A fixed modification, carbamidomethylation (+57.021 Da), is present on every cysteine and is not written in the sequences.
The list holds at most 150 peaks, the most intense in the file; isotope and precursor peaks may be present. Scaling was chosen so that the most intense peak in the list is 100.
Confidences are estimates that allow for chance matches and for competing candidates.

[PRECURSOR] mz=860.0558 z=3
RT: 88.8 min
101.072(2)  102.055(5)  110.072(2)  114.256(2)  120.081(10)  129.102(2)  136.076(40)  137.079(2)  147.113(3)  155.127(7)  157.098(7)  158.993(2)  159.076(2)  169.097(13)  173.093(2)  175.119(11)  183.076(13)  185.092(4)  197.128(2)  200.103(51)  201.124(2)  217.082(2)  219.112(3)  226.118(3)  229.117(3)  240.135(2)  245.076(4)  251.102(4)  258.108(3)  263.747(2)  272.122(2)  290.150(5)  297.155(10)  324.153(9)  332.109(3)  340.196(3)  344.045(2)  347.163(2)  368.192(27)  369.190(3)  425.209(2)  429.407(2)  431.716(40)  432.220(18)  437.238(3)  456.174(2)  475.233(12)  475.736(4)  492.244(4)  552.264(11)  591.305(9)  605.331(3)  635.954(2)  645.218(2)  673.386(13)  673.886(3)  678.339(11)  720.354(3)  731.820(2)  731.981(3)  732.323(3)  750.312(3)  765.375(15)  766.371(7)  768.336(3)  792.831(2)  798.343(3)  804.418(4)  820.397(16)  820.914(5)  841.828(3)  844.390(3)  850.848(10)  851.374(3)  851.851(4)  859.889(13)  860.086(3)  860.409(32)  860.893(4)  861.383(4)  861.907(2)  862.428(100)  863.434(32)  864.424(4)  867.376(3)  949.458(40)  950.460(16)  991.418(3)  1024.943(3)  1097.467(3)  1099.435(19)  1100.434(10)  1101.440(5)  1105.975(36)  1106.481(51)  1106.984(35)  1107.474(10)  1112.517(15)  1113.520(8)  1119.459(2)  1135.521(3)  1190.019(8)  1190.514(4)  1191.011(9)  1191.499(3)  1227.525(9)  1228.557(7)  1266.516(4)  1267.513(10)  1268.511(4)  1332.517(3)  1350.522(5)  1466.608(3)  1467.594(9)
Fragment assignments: y8 = 862.428 | b2 = 200.103 | y20++ 13C = 1106.481 | y8++ = 431.716 | y9 = 949.458 | imm(Y) = 136.076 | y20++ = 1105.975 | y20++ 13C2 = 1106.984 | y8 13C = 863.434 | b4 = 368.192 | y8++ 13C = 432.220 | y9 13C = 950.460 | y10 = 1112.517 | y7 = 765.375 | b2-NH3 = 183.076 | int. PA = 169.097 | y9++ = 475.233 | y1 = 175.119 | y6 = 678.339 | int. PPELN(+0.98) = 552.264 | b3 = 297.155 | y11 = 1227.525 | y5 = 591.305 | y22++ 13C2 = 1191.011 | int. PPE = 324.153 | y10 13C = 1113.520 | y22++ = 1190.019 | int. SP-CO = 157.098 | imm(E) = 102.055 | int. YS = 251.102 | b8 = 804.418 | y22++ 13C = 1190.514 | int. PAPPE = 492.244 | y9++ 13C = 475.736 | int. ED = 245.076 | int. SP = 185.092 | b14 = 1466.608 | int. PAPPEL = 605.331 | y20-NH3++ = 1097.467 | int. PPEL = 437.238 | int. LN(+0.98) = 229.117 | int. N(+0.98)SE = 332.109 | a4 = 340.196 | b11 = 1135.521 | int. QP = 226.118 | int. SE = 217.082 | int. TV = 201.124 | int. SPS = 272.122 | imm(Y) 13C = 137.079 | imm(Q) = 101.072
Peptide: AQPAPPELN(+0.98)SESEDYSPSSSETVR
Assignment confidence: 0.99
Other candidates: none in contention
Molecular formula: C107H164N28O46; Calculated monoisotopic mass: 2577.1355 Da; Error: +3.9 ppm; Backbone bonds with an ion: 13 of 23; Protein's organism: Homo sapiens; Order not shown by the fragments: A1-Q2, P5-L8, N9-E11, S12-E13, S20-V23

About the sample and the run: The material is from Homo sapiens. Digested with trypsin. Peptides were fragmented with HCD.